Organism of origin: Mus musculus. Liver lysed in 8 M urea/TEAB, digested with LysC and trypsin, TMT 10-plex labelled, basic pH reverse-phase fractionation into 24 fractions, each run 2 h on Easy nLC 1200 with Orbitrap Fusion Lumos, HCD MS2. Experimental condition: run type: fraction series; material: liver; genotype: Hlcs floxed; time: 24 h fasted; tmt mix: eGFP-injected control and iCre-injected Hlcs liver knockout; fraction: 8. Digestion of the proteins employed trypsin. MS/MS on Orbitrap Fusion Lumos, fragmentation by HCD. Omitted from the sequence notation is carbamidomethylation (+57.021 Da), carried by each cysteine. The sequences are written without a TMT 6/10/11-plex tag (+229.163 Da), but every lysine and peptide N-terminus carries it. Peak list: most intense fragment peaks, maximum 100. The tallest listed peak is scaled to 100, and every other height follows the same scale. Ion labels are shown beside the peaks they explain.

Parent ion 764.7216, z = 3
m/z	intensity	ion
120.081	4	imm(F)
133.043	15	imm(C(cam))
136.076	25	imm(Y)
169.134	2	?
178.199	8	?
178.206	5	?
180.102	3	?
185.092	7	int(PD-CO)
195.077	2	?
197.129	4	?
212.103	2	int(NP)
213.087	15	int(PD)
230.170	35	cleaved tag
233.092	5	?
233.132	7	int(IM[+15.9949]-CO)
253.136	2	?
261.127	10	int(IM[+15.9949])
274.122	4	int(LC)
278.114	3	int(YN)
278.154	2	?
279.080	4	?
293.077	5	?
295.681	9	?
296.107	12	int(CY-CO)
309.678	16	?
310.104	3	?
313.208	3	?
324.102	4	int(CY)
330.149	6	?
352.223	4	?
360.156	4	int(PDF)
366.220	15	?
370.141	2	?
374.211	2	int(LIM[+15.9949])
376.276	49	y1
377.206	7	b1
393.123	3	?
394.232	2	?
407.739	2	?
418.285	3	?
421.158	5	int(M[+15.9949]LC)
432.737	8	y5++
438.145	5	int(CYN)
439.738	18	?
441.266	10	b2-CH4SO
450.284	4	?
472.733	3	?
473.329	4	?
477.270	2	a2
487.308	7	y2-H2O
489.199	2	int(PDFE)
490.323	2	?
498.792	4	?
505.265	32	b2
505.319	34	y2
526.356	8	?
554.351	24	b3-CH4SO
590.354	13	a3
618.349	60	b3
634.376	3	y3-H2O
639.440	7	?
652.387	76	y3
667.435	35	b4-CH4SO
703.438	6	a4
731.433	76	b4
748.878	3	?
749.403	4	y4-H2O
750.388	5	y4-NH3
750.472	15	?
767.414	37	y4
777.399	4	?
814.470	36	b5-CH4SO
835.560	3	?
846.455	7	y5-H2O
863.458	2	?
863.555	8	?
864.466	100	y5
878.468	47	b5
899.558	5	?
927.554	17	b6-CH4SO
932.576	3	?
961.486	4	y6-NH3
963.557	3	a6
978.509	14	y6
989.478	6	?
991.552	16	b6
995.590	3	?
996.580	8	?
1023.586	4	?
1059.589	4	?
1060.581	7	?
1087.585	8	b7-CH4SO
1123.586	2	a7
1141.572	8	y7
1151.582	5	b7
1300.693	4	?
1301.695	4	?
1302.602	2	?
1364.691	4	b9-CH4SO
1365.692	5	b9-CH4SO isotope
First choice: M[+15.9949]QLIM[+15.9949]LCYNPDFEK
Confidence: very strong
Could also be: none found
Theoretical neutral mass: 2291.1406 Da; Precursor mass error: +1.0 ppm; Matched intensity: 79%; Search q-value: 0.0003; Protein match: Glutathione S-transferase Mu 1 (Gstm1, P10649); Protein positions: 109-122; Species: Mus musculus; Precursor neutral mass: 2291.143 Da